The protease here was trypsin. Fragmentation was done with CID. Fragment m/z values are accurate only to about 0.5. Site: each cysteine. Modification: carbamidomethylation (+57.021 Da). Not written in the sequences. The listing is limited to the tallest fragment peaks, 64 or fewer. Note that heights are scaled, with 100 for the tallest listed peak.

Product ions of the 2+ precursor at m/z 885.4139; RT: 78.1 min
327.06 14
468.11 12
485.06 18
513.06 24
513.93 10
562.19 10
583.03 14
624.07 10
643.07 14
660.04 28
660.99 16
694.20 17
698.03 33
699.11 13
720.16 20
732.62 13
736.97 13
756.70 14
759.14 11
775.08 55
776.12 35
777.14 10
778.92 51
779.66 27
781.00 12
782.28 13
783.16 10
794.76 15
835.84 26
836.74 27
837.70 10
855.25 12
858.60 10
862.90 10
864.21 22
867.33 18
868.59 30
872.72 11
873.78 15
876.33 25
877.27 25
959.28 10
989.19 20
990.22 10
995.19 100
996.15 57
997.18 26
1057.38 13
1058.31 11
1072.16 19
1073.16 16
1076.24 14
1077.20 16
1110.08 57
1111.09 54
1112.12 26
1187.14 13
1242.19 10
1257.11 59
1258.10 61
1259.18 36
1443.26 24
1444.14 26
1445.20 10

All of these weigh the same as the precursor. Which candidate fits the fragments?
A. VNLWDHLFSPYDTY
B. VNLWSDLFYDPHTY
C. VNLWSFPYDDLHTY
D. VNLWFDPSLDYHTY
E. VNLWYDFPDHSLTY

D, namely VNLWFDPSLDYHTY.

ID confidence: very strong, 99%
Ion assignments:
y4: 583.03
y5: 698.03
y8: 995.19
y9: 1110.08
y10: 1257.11
y11: 1443.26
y12 2+: 778.92
y13 2+: 835.84
b3: 327.06
b4: 513.06
b5: 660.04
b6: 775.08
b8: 959.28
b9: 1072.16
b13 2+: 794.76
b5-NH3: 643.07
a4: 485.06
prec-H2O 2+: 876.33
b4 M+1: 513.93
y5 M+1: 699.11
b6 M+1: 776.12
y8 M+1: 996.15
b9 M+1: 1073.16
y11 M+1: 1444.14